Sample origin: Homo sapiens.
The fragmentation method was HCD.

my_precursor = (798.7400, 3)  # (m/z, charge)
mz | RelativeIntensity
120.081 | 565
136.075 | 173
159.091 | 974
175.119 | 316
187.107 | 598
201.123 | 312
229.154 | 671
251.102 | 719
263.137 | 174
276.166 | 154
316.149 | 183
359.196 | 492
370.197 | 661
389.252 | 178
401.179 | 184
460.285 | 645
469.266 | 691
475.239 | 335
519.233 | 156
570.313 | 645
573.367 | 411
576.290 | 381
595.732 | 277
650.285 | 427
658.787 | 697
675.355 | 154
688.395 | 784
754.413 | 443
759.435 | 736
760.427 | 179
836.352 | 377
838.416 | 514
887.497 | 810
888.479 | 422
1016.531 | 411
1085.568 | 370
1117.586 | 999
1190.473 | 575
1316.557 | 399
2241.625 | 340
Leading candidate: DVWASNYVDLITEQADIALTR picked at isotope +1 (high)
Modified residues: none
Molecular formula: C106H165N27O36
Calculated mass: 2392.1911 Da
Explained intensity: 43%
Bonds covered: 12 of 20
Protein match: Lysosome-associated membrane glycoprotein 5 (LAMP5, Q9UJQ1)
Species: Homo sapiens
Measured neutral mass: 2393.198 Da (M+1 peak)
Order taken from the database: D1-W3, A4-Y7, V8-I11
Fragment annotation:
| m/z | ion |
|---|---|
| 136.08 | Imm-Y |
| 159.09 | Imm-W |
| 175.12 | y1+ |
| 187.11 | a2+ |
| 263.14 | internal-YV |
| 276.17 | y2+ |
| 389.25 | y3+ |
| 401.18 | b3+ |
| 460.29 | y4+ |
| 573.37 | y5+ |
| 688.40 | y6+ |
| 759.44 | y7+ |
| 836.35 | b7+ |
| 887.50 | y8+ |
| 1016.53 | y9+ |
| 1117.59 | y10+ |